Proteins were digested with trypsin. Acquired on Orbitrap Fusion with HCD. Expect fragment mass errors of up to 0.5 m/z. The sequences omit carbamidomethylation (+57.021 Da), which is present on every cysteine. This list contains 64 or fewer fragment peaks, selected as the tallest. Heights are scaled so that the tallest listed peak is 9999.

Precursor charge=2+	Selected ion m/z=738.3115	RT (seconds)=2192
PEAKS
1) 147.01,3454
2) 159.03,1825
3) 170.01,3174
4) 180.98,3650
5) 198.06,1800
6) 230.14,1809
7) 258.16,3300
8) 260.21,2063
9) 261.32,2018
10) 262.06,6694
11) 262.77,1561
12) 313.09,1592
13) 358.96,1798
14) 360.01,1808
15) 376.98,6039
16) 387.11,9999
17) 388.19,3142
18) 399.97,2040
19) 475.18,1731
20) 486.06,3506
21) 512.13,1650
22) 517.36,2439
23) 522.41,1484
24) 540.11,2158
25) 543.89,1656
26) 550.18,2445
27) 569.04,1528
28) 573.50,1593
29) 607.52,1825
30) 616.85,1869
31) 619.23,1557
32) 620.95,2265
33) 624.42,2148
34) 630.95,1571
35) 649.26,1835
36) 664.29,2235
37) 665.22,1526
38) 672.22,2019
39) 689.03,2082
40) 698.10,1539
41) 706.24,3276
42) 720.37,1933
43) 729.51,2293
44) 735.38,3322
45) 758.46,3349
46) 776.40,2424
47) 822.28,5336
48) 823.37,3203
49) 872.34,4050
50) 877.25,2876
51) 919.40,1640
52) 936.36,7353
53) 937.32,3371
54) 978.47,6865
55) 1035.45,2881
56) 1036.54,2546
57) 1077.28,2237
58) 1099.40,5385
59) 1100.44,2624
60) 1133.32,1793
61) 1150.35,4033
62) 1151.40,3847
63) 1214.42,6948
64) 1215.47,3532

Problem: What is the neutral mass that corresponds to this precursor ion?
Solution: 1474.608 Da [(m/z − 1.00728) × 2].

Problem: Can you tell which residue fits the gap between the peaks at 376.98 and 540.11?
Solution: The distance between the peaks is 163.13, which fits the residue mass of tyrosine (Y), 163.06.

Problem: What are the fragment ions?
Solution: 147.01: y1; 260.21: y2; 262.06: b2; 313.09: y3-H2O; 358.96: b3-H2O; 360.01: b3-NH3; 376.98: b3; 388.19: y4; 512.13: a4; 540.11: b4; 550.18: y10++; 664.29: y6; 729.51: prec-H2O++; 735.38: y7; 822.28: y8; 823.37: y8 isotope; 936.36: y9; 937.32: y9 isotope; 1099.40: y10; 1100.44: y10 isotope; 1214.42: y11; 1215.47: y11 isotope

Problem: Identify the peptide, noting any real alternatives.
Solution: NM[+15.9949]DYNSAM[+15.9949]EGALK
Conf.: high, 99%